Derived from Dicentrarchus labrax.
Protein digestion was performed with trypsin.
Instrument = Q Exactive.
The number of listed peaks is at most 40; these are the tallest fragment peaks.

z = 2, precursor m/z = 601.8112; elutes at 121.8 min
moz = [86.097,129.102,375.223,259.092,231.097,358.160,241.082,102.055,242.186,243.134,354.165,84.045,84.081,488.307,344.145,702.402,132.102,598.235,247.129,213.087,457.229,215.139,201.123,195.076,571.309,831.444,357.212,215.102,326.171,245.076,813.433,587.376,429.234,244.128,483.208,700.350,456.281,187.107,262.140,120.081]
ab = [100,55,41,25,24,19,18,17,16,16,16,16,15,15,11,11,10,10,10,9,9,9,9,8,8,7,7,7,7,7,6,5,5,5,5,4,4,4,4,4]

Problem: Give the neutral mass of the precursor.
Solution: With 1.00728 as the proton mass, (m/z − 1.00728) × 2 = 1201.608 Da.

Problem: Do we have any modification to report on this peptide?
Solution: The answer is no.

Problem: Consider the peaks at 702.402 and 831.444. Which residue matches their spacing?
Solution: The residue mass of glutamate (E) is 129.043, which matches the gap of 129.042.

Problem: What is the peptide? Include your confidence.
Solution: EELEDVIKDI (confidence 99%)

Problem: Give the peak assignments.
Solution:
m/z 132.102: y1
m/z 247.129: y2
m/z 375.223: y3
m/z 488.307: y4
m/z 587.376: y5
m/z 702.402: y6
m/z 831.444: y7
m/z 259.092: b2
m/z 357.212: y3-H2O
m/z 813.433: y7-H2O
m/z 241.082: b2-H2O
m/z 354.165: b3-H2O
m/z 483.208: b4-H2O
m/z 598.235: b5-H2O
m/z 102.055: a1
m/z 231.097: a2
m/z 187.107: DV-CO internal
m/z 215.102: DV internal
m/z 215.139: EL-CO internal
m/z 242.186: IK internal
m/z 243.134: EL internal
m/z 244.128: KD internal
m/z 245.076: ED internal
m/z 344.145: EDV internal
m/z 358.160: LED internal
m/z 456.281: DVIK internal
m/z 457.229: LEDV internal
m/z 84.045: imm(E-H2O)
m/z 84.081: imm(K-NH3)
m/z 86.097: imm(L/I)

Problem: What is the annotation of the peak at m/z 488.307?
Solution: m/z 488.307: y4, the last 4 residues (IKDI), charge 1+.

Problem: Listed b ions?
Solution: b2.